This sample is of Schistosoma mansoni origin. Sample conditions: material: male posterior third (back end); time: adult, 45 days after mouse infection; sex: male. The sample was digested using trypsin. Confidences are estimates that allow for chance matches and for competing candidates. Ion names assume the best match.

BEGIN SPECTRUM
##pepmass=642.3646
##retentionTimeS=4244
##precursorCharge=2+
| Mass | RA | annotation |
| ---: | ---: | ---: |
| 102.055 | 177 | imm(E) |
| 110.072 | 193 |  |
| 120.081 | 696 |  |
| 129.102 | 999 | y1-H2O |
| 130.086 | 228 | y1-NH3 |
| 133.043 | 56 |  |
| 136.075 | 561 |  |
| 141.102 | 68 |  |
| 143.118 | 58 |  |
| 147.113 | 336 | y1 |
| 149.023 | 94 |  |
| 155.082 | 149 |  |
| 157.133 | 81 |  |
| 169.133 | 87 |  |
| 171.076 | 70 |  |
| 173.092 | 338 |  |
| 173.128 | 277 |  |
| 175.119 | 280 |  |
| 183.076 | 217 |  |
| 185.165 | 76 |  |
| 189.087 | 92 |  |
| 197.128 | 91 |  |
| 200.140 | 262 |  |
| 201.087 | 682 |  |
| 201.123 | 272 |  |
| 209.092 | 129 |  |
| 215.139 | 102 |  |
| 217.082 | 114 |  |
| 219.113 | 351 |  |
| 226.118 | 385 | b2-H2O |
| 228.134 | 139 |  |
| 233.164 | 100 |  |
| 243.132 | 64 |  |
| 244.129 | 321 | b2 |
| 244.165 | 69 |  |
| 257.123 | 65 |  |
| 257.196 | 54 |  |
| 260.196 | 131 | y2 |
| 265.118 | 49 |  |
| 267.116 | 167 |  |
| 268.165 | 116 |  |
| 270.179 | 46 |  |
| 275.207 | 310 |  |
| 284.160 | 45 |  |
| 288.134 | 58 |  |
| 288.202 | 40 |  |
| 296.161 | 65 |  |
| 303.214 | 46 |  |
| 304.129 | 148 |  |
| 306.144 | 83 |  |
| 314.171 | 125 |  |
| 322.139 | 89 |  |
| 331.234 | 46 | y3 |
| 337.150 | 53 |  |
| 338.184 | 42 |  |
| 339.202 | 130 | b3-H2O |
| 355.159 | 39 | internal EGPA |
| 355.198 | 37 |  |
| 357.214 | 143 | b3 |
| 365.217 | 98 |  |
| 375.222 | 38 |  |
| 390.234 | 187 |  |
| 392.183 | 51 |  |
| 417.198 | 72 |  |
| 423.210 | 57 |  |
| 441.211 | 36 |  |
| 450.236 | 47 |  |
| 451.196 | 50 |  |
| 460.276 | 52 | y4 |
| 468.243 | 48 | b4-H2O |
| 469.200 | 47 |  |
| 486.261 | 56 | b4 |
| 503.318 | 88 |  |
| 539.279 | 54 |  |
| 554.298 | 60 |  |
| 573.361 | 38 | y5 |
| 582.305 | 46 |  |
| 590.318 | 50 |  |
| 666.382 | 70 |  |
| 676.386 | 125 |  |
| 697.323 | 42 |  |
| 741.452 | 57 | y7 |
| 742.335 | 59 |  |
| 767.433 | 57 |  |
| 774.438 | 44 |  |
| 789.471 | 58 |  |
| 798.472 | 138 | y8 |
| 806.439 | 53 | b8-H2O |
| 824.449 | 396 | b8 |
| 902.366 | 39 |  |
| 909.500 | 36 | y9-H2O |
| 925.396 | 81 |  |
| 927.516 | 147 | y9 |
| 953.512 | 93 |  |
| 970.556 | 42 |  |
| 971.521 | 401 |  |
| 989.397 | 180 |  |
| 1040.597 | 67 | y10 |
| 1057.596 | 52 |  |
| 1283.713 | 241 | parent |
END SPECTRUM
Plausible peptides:
#1 DKIEGPALEALK | very strong
Modifications: none | Monoisotopic mass: 1282.7133 Da | Precursor error: +1.1 ppm | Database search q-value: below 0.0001 | From protein: Sulfhydryl oxidase (A0A5K4FC78) | Residues: 271-282 | Precursor neutral mass: 1282.715 Da
Likely co-fragmented peptide: EAIFGTYIDKK [z=2] - 201.087 (b2) | 275.207 (y2) | 314.171 (b3) | 390.234 (y3) | 503.318 (y4) | 666.382 (y5) | 767.433 (y6) | 971.521 (y8)